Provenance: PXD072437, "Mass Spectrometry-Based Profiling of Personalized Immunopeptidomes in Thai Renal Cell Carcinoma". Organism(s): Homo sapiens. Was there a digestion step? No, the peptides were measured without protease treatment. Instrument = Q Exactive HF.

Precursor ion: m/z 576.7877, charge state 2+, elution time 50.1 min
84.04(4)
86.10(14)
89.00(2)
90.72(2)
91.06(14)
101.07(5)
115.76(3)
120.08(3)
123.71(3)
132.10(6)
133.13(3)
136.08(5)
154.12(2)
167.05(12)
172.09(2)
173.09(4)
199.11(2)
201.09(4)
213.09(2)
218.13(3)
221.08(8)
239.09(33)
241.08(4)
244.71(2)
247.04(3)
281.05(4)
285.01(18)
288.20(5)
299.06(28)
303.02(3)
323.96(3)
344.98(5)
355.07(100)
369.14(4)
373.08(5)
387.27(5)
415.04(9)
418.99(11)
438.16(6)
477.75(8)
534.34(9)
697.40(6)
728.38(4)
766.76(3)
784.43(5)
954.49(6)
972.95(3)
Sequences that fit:
1) [Gln->pyro-Glu]-QEQSYFVRL (99%)
Chemical formula: C53H77N13O16
Calculated monoisotopic mass: 1151.5611 Da
Explained intensity: 21%
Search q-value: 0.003
Protein: Perilipin-3 (PLIN3, O60664)
Position in protein: 231-239
Neutral mass: 1151.561 Da
Fragment matches:
84.04  a1
86.10  Imm-L/I
101.07  Imm-Q
120.08  Imm-F
132.10  y1
136.08  Imm-Y
213.09  a2
241.08  b2
288.20  y2
369.14  b3
387.27  y3
438.16  b4-H2O
534.34  y4
697.40  y5
784.43  y6